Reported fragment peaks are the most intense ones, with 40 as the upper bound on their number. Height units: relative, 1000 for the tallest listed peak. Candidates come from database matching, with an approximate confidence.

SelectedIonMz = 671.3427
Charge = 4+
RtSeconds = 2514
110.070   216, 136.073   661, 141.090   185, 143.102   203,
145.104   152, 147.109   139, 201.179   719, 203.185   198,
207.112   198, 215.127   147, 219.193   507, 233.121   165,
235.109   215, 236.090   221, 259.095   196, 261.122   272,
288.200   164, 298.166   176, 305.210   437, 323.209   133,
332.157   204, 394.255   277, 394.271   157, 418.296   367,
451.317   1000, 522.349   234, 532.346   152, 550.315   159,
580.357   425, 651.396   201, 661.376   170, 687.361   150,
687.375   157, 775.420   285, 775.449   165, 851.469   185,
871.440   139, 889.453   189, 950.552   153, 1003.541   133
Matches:
#1 (+304.21)-INENVETPYAYLDFEEK(+304.21) | 90%
Error: -10.0 ppm
Intensity explained: 38%
Cleavages seen: 7 of 16
Observed mass: 2681.342 Da
Residues whose order the peaks leave open: V5-E6, T7-E15
Fragment matches: 136.073 (imm Y) | 305.210 (tag ion) | 332.157 (PYA internal) | 418.296 (b1) | 451.317 (y1) | 532.346 (b2) | 580.357 (y2) | 661.376 (b3) | 775.420 (b4) | 1003.541 (b6)

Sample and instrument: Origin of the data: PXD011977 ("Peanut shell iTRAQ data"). Sample species: Arachis hypogaea. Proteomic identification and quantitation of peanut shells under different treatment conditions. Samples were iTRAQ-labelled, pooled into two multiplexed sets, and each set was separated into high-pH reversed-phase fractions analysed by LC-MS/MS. Recorded for this sample: run type: fraction series; material: shell; extract: high-pH reversed-phase peptide fraction; itraq channels: mixed treatment conditions. Proteolysis was carried out with trypsin. The instrument used was TripleTOF 5600.